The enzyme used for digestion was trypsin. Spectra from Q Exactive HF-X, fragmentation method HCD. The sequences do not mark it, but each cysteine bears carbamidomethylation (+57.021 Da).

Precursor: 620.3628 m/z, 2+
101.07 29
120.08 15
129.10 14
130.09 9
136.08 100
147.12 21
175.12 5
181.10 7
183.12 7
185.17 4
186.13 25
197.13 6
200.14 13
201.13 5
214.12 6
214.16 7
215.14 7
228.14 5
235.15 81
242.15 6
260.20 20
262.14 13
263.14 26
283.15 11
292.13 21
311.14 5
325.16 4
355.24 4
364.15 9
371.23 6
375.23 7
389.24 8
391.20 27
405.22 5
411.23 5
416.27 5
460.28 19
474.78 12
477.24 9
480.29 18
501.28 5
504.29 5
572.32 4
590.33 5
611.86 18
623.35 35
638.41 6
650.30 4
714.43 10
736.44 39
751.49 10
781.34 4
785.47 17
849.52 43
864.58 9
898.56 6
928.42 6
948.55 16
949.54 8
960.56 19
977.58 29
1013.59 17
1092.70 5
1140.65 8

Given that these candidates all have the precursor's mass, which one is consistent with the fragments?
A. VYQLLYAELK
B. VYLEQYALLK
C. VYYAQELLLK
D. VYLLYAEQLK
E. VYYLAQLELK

Candidate A, VYQLLYAELK. Tally of matched b and y ions: 12 for A, 5 for B, 5 for C, 5 for D and 6 for E.

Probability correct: 0.99
Fragment annotation:
m/z 101.07: imm. Q
m/z 129.10: y1-H2O
m/z 130.09: y1-NH3
m/z 136.08: imm. Y
m/z 147.12: y1
m/z 214.16: internal QL-CO
m/z 235.15: a2
m/z 242.15: internal QL
m/z 260.20: y2
m/z 263.14: b2
m/z 292.13: internal YQ
m/z 355.24: internal QLL
m/z 364.15: internal YAE
m/z 371.23: y3-H2O
m/z 389.24: y3
m/z 391.20: b3
m/z 405.22: internal YQL
m/z 460.28: y4
m/z 477.24: internal LYAE
m/z 480.29: y8-H2O^2+
m/z 504.29: b4
m/z 623.35: y5
m/z 736.44: y6
m/z 849.52: y7
m/z 960.56: y8-NH3
m/z 977.58: y8
m/z 1140.65: y9
Further peaks fit a co-eluting peptide: RLPSALLLLDK, charge 2, m/z 619.90; its peaks: y2 262.14, y3 375.23, b6 638.41, b7 751.49, b8 864.58, b10 1092.70